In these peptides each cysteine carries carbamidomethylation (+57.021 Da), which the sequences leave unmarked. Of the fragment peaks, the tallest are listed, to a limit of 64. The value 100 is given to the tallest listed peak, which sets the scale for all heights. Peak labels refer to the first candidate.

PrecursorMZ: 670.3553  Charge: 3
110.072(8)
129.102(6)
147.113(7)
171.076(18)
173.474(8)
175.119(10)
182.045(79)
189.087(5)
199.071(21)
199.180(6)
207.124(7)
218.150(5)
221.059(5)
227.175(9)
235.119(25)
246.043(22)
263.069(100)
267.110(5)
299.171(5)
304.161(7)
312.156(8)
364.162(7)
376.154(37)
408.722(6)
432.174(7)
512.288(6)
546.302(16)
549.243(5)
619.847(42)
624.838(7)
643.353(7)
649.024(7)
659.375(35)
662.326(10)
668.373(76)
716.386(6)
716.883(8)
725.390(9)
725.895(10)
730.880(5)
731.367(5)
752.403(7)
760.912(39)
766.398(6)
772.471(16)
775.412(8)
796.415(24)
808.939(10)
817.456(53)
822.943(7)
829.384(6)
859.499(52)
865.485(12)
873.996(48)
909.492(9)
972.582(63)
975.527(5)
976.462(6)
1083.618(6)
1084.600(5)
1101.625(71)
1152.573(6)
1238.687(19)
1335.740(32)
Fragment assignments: 175.119 [y1], 304.161 [y2], 546.302 [y3], 772.471 [y5], 859.499 [y6], 972.582 [y7], 1101.625 [y8], 1238.687 [y9], 619.847 [y9 2+], 1335.740 [y10], 668.373 [y10 2+], 725.390 [y11 2+], 760.912 [y12 2+], 817.456 [y13 2+], 873.996 [y14 2+], 263.069 [b2], 376.154 [b3], 1083.618 [y8-H2O], 1084.600 [y8-NH3], 716.386 [y11-H2O 2+], 716.883 [y11-NH3 2+], 752.403 [y12-NH3 2+], 808.939 [y13-NH3 2+], 865.485 [y14-NH3 2+], 199.071 [b2-CH4SO], 312.156 [b3-CH4SO], 649.024 [prec-CH4SO 3+], 199.180 [internal LL-CO], 207.124 [internal PH-CO], 227.175 [internal LL], 235.119 [internal PH], 267.110 [internal HE], 299.171 [internal LAN], 364.162 [internal PHE], 110.072 [immonium H], 725.895 [y11 2+ M+1]
Assignment: DM(ox)LLANPHELSLLK(gg)ER
Assignment confidence: secure, 99%
Lower-ranked matches: n/a
PTMs: oxidation on M2 and a diglycine remnant of ubiquitin on K14 | Formula: C86H145N25O28S | Theoretical neutral mass: 2008.0412 Da | Intensity explained: 73% | Bonds covered: 13 of 15 | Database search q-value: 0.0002 | Residues the ladder does not order: D1-M2

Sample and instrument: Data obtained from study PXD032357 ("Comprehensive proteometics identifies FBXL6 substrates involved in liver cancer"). Sample from Mus musculus. Recorded for this sample: material: liver tissue; health: hepatocellular carcinoma. Peptides were generated by digestion with trypsin. Run on Orbitrap Fusion, fragmented with HCD.